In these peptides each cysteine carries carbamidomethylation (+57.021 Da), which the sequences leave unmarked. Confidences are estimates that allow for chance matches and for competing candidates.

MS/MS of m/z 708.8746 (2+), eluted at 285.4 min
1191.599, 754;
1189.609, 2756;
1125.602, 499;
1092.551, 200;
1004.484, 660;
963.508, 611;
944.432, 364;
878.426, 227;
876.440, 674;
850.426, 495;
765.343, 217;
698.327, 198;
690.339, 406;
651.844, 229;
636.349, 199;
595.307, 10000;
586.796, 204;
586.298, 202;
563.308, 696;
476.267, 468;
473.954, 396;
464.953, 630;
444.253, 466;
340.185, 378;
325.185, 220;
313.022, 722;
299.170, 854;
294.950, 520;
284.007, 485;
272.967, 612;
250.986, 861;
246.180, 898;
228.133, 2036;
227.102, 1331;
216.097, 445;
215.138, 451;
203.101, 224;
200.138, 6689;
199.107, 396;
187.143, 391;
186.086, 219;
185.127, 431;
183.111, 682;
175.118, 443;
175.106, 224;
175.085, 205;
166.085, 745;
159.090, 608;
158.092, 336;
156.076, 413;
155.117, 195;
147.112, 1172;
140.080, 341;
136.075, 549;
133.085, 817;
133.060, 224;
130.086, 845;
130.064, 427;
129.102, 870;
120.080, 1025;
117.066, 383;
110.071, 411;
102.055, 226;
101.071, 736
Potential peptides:
* NLPEIM(ox)NITEVK (confident)
PTMs: oxidation on M6
Chemical formula: C61H105N15O21S
Calculated mass: 1415.7330 Da
Intensity explained: 63%
From protein: EKC/KEOPS complex subunit TPRKB (TPRKB, Q9Y3C4)
Position in protein: 135-146
Precursor neutral mass: 1415.735 Da
Order taken from the database: M6-I8, T9-E10
Peak annotations:
102.055 → imm E
129.102 → y1-H2O
130.086 → y1-NH3
147.112 → y1
187.143 → int(IT-CO)
199.107 → int(PE-CO)
200.138 → a2
215.138 → int(IT)
227.102 → int(PE)
228.133 → b2
246.180 → y2
325.185 → b3
340.185 → int(LPE)
476.267 → y4
563.308 → y10-CH4SO++
586.298 → y10-H2O++
586.796 → y10-NH3++
595.307 → y10++
651.844 → y11++
850.426 → y7
963.508 → y8
1092.551 → y9
1125.602 → y10-CH4SO
1189.609 → y10

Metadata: The biological source of the sample is Homo sapiens. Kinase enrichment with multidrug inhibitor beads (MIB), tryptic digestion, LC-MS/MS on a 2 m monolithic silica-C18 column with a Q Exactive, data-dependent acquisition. Experimental condition: extract: multidrug inhibitor bead kinase enrichment; method: 2 m monolithic silica-C18 column, Q Exactive. Protease for the digest: trypsin. Tandem mass spectra were obtained by HCD.